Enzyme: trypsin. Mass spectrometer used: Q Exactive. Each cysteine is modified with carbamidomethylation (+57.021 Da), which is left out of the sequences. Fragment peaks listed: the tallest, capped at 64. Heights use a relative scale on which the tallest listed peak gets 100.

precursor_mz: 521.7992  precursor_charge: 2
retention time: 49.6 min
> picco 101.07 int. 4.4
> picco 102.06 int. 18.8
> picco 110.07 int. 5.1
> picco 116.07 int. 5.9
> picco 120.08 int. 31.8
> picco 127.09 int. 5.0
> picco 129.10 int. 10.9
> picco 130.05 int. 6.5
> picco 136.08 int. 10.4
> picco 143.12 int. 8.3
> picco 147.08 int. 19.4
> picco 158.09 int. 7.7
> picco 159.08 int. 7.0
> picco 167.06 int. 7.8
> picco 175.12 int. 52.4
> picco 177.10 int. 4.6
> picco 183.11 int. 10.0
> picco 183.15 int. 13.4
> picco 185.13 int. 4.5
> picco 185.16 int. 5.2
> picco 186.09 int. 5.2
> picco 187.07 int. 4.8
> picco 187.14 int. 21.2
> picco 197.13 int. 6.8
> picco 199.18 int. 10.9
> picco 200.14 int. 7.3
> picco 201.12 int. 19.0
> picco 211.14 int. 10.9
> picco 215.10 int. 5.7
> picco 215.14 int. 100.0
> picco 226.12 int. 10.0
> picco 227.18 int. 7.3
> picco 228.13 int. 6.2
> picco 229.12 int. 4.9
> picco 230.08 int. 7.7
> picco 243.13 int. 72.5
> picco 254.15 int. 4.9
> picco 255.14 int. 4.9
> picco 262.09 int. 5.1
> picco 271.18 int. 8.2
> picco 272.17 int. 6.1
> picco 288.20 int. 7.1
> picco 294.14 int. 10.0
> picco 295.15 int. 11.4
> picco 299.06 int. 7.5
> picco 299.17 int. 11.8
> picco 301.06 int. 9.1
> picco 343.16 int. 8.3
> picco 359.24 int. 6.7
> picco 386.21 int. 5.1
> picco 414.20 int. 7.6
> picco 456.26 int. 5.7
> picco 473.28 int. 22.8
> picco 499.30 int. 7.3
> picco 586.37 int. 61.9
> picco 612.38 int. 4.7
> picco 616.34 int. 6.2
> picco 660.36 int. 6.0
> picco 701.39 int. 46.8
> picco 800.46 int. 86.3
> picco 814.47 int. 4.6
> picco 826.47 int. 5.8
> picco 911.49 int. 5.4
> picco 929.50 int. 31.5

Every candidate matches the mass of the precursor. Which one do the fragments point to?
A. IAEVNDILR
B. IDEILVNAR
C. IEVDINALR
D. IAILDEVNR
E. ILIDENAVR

Select C (IEVDINALR). The b and y ions that match come to 4 for A, 4 for B, 9 for C, 3 for D and 3 for E.

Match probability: 99%
Assignments:
m/z 215.14: a2
m/z 800.46: y7
m/z 243.13: b2
m/z 586.37: y5
m/z 175.12: y1
m/z 701.39: y6
m/z 929.50: y8
m/z 473.28: y4
m/z 201.12: internal EV-CO
m/z 102.06: imm E
m/z 299.17: internal INA
m/z 343.16: internal DIN
m/z 271.18: y2-NH3
m/z 158.09: y1-NH3
m/z 414.20: internal DINA
m/z 200.14: internal IN-CO
m/z 288.20: y2
m/z 359.24: y3
m/z 228.13: internal IN
m/z 456.26: y4-NH3
m/z 215.10: internal VD
m/z 911.49: y8-H2O
m/z 186.09: internal NA
m/z 229.12: internal EV
m/z 185.13: internal AL